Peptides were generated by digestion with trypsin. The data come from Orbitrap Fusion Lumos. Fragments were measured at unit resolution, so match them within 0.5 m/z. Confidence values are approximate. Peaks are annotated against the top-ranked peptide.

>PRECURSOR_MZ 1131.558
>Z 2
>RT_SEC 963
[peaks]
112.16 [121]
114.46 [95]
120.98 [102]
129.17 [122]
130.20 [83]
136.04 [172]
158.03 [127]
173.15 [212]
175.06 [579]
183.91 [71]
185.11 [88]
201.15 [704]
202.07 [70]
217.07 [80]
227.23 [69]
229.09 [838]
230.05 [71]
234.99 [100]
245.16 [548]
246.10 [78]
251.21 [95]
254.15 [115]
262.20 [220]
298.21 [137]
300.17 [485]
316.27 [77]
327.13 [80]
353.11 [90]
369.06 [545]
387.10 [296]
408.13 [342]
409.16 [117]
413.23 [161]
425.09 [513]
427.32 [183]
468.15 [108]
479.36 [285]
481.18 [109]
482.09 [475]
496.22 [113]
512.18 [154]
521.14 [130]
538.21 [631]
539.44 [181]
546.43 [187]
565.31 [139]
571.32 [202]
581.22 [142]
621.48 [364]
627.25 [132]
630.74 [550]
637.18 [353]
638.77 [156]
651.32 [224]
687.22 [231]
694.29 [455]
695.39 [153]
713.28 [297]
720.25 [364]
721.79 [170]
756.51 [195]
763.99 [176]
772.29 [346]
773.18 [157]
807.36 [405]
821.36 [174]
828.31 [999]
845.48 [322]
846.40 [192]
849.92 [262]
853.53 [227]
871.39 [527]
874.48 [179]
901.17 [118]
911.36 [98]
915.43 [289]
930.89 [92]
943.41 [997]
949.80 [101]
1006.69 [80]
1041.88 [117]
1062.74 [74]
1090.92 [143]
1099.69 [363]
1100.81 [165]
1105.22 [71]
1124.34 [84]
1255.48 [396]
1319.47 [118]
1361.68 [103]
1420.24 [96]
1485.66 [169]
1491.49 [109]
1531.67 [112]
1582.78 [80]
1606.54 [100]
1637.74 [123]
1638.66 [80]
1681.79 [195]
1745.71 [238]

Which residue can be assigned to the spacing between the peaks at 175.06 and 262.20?
The gap equals 87.14 and corresponds to serine (S), which has a residue mass of 87.03.

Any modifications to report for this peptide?
Yes, namely oxidation on M15.

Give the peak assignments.
136.04 -> imm. Y, 158.03 -> y(1)-NH3, 175.06 -> y(1), 201.15 -> a(2), 229.09 -> b(2), 262.20 -> y(2), 300.17 -> b(3), 369.06 -> b(4)-H2O, 387.10 -> b(4), 408.13 -> y(3)-NH3, 409.16 -> y(3)-NH3 iso1, 425.09 -> y(3), 482.09 -> b(5)-H2O, 538.21 -> y(4), 637.18 -> y(5), 713.28 -> b(7), 828.31 -> b(8), 853.53 -> y(14)++, 871.39 -> y(7), 915.43 -> a(9), 943.41 -> b(9), 1319.47 -> y(11), 1531.67 -> y(13)-H2O, 1745.71 -> y(15)-NH3

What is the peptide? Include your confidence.
1) DLASLGRDDFTSLSM[Oxidation]VLYSR (high, 99%)

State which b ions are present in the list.
b2, b3, b4, b7, b8 and b9.